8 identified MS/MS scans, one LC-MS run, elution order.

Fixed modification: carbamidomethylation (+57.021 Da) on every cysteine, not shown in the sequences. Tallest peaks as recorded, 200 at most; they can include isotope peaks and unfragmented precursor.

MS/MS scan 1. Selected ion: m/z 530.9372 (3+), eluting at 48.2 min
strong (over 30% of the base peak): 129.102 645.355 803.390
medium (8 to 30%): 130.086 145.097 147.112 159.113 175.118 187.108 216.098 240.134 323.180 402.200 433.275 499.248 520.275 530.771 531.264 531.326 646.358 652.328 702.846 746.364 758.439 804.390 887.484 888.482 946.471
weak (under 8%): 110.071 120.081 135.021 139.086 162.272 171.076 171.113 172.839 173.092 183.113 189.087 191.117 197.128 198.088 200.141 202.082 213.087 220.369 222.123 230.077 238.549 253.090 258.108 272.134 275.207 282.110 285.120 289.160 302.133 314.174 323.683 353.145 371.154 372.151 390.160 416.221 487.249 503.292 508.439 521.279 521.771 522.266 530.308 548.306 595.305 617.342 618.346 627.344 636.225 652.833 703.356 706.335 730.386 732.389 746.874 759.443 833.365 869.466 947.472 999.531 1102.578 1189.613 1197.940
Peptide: VSTNSSQELPDSAKK [0.99]
Modified residues: none
Elemental formula: C65H111N19O27
Monoisotopic mass: 1589.7897 Da
Bonds covered: 12 of 14
Labelled peaks:
- y1, 147.112
- y2, 275.207
- y4, 433.275
- y5, 548.306
- y6, 645.355
- y6 2+, 323.180
- y7, 758.439
- y8, 887.484
- y10, 1102.578
- y11, 1189.613
- y11 2+, 595.305
- y12 2+, 652.328
- y13 2+, 702.846
- y14 2+, 746.364
- b2, 187.108
- b4, 402.200
- b8, 833.365
- y1-H2O, 129.102
- y1-NH3, 130.086
- y6-H2O, 627.344
- y6-H2O 2+, 314.174
- y8-H2O, 869.466
- a2, 159.113
- internal ST-H2O, 171.076
- internal ST, 189.087
- internal TN-H2O, 198.088
- internal AK, 200.141
- internal NS, 202.082
- internal PD, 213.087
- internal TN, 216.098
- internal QE, 258.108
- internal PDSA, 371.154
- internal STNS, 390.160
- internal PDSAK, 499.248
- y6 2+ isotope, 323.683
- y6 isotope, 646.358
- y12 2+ isotope, 652.833
- y7 isotope, 759.443
- y8 isotope, 888.482

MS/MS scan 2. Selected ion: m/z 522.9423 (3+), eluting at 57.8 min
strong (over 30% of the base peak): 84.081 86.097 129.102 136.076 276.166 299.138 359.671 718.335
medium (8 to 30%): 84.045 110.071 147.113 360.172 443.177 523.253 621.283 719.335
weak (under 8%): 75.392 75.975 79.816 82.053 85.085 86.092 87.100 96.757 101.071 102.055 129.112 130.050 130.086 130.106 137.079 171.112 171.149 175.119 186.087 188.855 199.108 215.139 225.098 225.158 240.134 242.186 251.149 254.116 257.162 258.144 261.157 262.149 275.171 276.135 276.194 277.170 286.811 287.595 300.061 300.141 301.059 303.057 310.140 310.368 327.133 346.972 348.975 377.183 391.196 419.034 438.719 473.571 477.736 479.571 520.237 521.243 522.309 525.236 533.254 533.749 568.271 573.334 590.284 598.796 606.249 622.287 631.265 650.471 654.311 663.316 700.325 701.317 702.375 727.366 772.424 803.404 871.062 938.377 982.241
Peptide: LKELEDHEANIQK [0.99]
Modified residues: none
Elemental formula: C67H111N19O24
Monoisotopic mass: 1565.8049 Da
Bonds covered: 9 of 12
Labelled peaks:
- y1, 147.113
- y2, 275.171
- y5, 573.334
- y6, 702.375
- y8 2+, 477.736
- y10 2+, 598.796
- y11 2+, 663.316
- y12 2+, 727.366
- b2, 242.186
- b10 2+, 590.284
- y1-H2O, 129.102
- y1-NH3, 130.086
- y2-H2O, 257.162
- y2-NH3, 258.144
- y11-H2O 2+, 654.311
- b2-NH3, 225.158
- Imm-E-H2O, 84.045
- Imm-K-NH3, 84.081
- Imm-L/I, 86.097
- Imm-Q, 101.071
- Imm-E, 102.055
- Imm-H, 110.071
- Imm-K-NH3 isotope, 85.085
- Imm-L/I isotope, 87.100
Likely also present: YYPTEDTR, charge 2, m/z 522.74; its peaks: y1 175.119, y2 276.166, b2 327.133, y4 520.237, b4 525.236, y5 621.283, y6 718.335

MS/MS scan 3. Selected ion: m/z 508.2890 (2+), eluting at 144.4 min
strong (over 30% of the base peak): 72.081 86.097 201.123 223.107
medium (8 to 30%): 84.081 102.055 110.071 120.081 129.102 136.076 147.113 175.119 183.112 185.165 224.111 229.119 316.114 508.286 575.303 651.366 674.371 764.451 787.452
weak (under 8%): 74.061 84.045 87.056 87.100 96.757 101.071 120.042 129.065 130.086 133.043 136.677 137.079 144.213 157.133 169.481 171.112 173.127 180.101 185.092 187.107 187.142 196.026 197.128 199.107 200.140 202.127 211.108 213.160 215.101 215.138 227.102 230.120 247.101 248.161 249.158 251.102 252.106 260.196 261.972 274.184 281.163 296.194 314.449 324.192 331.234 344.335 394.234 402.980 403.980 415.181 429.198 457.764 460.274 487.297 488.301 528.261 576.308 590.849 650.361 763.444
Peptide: EVLVDEAIK [0.99]
Modified residues: none
Elemental formula: C45H78N10O16
Monoisotopic mass: 1014.5597 Da
Bonds covered: 7 of 8
Labelled peaks:
- y1, 147.113
- y2, 260.196
- y3, 331.234
- y4, 460.274
- y5, 575.303
- y6, 674.371
- y7, 787.452
- y7 2+, 394.234
- b2, 229.119
- y1-H2O, 129.102
- y1-NH3, 130.086
- b2-H2O, 211.108
- b3-H2O, 324.192
- a1, 102.055
- a2, 201.123
- p 2+, 508.286
- internal VL-CO, 185.165
- internal VD-CO, 187.107
- internal VL, 213.160
- internal VD, 215.101
- internal DEA, 316.114
- internal VDEA, 415.181
- internal DEAI, 429.198
- Imm-V, 72.081
- Imm-E-H2O, 84.045
- Imm-K-NH3, 84.081
- Imm-L/I, 86.097
- Imm-L/I isotope, 87.100
- a2 isotope, 202.127
- b2 isotope, 230.120
- y5 isotope, 576.308

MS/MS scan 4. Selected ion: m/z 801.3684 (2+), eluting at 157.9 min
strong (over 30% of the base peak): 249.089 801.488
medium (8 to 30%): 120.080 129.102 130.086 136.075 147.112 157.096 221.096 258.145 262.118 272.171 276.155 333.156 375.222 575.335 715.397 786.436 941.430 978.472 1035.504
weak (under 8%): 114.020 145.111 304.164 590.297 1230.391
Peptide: M[Oxidation]TGGGFGGCSVSLVEK [0.90]
Modified residues: oxidation on M1
Elemental formula: C66H108N18O24S2
Monoisotopic mass: 1600.7225 Da
Bonds covered: 7 of 15
Labelled peaks:
- y1, 147.112
- y2, 276.155
- y3, 375.222
- y5, 575.335
- y9, 978.472
- y10, 1035.504
- b2, 249.089
- y1-H2O, 129.102
- y1-NH3, 130.086
- y2-H2O, 258.145
- a2, 221.096
- internal GGF, 262.118
- Imm-F, 120.080

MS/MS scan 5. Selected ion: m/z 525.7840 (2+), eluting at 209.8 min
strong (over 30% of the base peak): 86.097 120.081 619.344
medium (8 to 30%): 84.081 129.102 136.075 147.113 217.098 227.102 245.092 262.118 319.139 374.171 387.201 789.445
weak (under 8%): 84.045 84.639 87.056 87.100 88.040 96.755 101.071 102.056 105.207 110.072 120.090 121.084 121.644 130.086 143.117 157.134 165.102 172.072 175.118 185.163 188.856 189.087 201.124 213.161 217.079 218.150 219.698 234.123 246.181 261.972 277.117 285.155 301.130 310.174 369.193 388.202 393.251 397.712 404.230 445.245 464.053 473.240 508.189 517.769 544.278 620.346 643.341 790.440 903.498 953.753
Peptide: FNGLPEFVK [0.99]
Modified residues: none
Elemental formula: C51H75N11O13
Monoisotopic mass: 1049.5546 Da
Bonds covered: 7 of 8
Labelled peaks:
- y1, 147.113
- y2, 246.181
- y3, 393.251
- y5, 619.344
- y5 2+, 310.174
- y7, 789.445
- y8, 903.498
- b2, 262.118
- b3, 319.139
- y1-H2O, 129.102
- y1-NH3, 130.086
- b2-NH3, 245.092
- b3-H2O, 301.130
- a2, 234.123
- internal NG, 172.072
- internal PE, 227.102
- internal EF, 277.117
- internal NGL, 285.155
- internal PEF, 374.171
- internal PEFV, 473.240
- Imm-E-H2O, 84.045
- Imm-K-NH3, 84.081
- Imm-L/I, 86.097
- Imm-N, 87.056
- Imm-E, 102.056
- Imm-F, 120.081
- Imm-L/I isotope, 87.100
- Imm-F isotope, 121.084
- y5 isotope, 620.346

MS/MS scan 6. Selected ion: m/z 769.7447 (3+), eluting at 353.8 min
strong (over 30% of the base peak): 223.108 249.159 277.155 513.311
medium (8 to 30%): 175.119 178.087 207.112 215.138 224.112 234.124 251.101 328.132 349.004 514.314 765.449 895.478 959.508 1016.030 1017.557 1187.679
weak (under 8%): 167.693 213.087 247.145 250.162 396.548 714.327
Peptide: YILEDSNTAIAVVENTASLKR [0.90]
Modified residues: none
Elemental formula: C100H167N27O35
Monoisotopic mass: 2306.2118 Da
Bonds covered: 5 of 20
Labelled peaks:
- y1, 175.119
- y9, 1017.557
- y11, 1187.679
- y18 2+, 959.508
- y19 2+, 1016.030
- b2, 277.155
- a2, 249.159
- a2 isotope, 250.162

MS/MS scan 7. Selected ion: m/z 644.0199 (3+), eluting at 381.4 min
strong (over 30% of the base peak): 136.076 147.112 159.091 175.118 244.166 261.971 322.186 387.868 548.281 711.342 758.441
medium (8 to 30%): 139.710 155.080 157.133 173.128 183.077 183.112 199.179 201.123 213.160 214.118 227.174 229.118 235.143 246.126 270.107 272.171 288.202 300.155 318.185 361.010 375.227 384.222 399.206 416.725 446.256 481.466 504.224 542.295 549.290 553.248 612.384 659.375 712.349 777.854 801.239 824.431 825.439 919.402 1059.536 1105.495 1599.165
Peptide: LDAKPGMFAQLVNVAVEK [0.90]
Modified residues: none
Elemental formula: C87H144N22O25S
Monoisotopic mass: 1929.0394 Da
Bonds covered: 8 of 17
Labelled peaks:
- y1, 147.112
- y3, 375.227
- y4, 446.256
- y6, 659.375
- y7, 758.441
- b2, 229.118
- b3, 300.155
- b10, 1059.536
- a2, 201.123

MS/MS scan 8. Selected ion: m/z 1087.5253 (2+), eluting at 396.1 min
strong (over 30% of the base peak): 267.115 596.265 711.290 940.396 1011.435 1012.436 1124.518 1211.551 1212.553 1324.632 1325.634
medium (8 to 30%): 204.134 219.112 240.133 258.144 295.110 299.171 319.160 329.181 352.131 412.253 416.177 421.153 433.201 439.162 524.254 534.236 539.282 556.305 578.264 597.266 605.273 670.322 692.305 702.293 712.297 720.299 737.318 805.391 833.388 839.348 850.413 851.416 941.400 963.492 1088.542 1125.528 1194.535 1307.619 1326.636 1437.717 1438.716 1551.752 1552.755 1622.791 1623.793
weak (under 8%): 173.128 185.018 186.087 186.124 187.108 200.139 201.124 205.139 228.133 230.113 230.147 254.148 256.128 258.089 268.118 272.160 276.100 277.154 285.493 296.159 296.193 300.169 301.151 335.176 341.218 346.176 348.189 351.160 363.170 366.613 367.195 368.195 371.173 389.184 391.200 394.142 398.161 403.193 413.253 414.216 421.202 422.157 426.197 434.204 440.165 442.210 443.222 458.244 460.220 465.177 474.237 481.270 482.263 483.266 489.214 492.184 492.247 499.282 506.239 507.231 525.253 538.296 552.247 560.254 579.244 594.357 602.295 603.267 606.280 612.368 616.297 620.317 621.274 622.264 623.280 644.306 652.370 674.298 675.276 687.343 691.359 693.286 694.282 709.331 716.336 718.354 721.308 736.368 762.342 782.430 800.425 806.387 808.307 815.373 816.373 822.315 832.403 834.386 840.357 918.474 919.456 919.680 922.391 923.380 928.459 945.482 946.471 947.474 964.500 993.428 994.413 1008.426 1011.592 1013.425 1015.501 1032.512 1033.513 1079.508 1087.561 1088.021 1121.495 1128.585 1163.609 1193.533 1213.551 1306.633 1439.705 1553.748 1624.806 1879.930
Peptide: YMGSLANILSIATQDYNDGK [0.99]
Modified residues: none
Elemental formula: C94H148N24O33S
Monoisotopic mass: 2173.0361 Da
Bonds covered: 17 of 19
Labelled peaks:
- y2, 204.134
- y3, 319.160
- y4, 433.201
- y5, 596.265
- y6, 711.290
- y7, 839.348
- y8, 940.396
- y9, 1011.435
- y10, 1124.518
- y11, 1211.551
- y12, 1324.632
- y13, 1437.717
- y14, 1551.752
- y15, 1622.791
- y18, 1879.930
- b2, 295.110
- b3, 352.131
- b4, 439.162
- b5, 552.247
- b6, 623.280
- b7, 737.318
- b8, 850.413
- b9, 963.492
- b11, 1163.609
- y2-H2O, 186.124
- y2-NH3, 187.108
- y3-H2O, 301.151
- y4-NH3, 416.177
- y5-NH3, 579.244
- y6-H2O, 693.286
- y7-NH3, 822.315
- y8-H2O, 922.391
- y8-NH3, 923.380
- y9-H2O, 993.428
- y9-NH3, 994.413
- y11-H2O, 1193.533
- y12-H2O, 1306.633
- y12-NH3, 1307.619
- b4-H2O, 421.153
- b5-H2O, 534.236
- b6-H2O, 605.273
- b7-NH3, 720.299
- b8-H2O, 832.403
- b8-NH3, 833.388
- b9-H2O, 945.482
- b9-NH3, 946.471
- b10-H2O, 1032.512
- a2, 267.115
- a5, 524.254
- a7, 709.331
- internal SL-CO, 173.128
- internal AN, 186.087
- internal NI-CO, 200.139
- internal SL, 201.124
- internal NI, 228.133
- internal TQ, 230.113
- internal GSL-H2O, 240.133
- internal SLA-H2O, 254.148
- internal MGS-H2O, 258.089
- internal GSL, 258.144
- internal SLA, 272.160
- internal MGS, 276.100
- internal LAN, 299.171
- internal GSLA, 329.181
- internal NIL, 341.218
- internal MGSL, 389.184
- internal LANI, 412.253
- y2 isotope, 205.139
- a2 isotope, 268.118
- internal LANI isotope, 413.253
- b4-H2O isotope, 422.157
- y4 isotope, 434.204
- b4 isotope, 440.165
- a5 isotope, 525.253
- y5 isotope, 597.266
- b6-H2O isotope, 606.280
- y6 isotope, 712.297
- b7-NH3 isotope, 721.308
- b8-NH3 isotope, 834.386
- y7 isotope, 840.357
- b8 isotope, 851.416
- y8 isotope, 941.400
- b9-NH3 isotope, 947.474
- b9 isotope, 964.500
- y9 isotope, 1012.436
- b10-H2O isotope, 1033.513
- y10 isotope, 1125.528
- y11 isotope, 1212.553
- y11 2nd isotope, 1213.551
- y12 isotope, 1325.634
- y12 2nd isotope, 1326.636
- y13 isotope, 1438.716
- y14 isotope, 1552.755
- y14 2nd isotope, 1553.748
- y15 isotope, 1623.793
- y15 2nd isotope, 1624.806

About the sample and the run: The sample derives from Trichoplax sp. H2. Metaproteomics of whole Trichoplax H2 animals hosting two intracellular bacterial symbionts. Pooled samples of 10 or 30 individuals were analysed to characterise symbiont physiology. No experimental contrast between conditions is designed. Sample conditions: material: whole animals. Cleavage enzyme: trypsin. The instrument in this experiment was Q Exactive; ions were fragmented by HCD.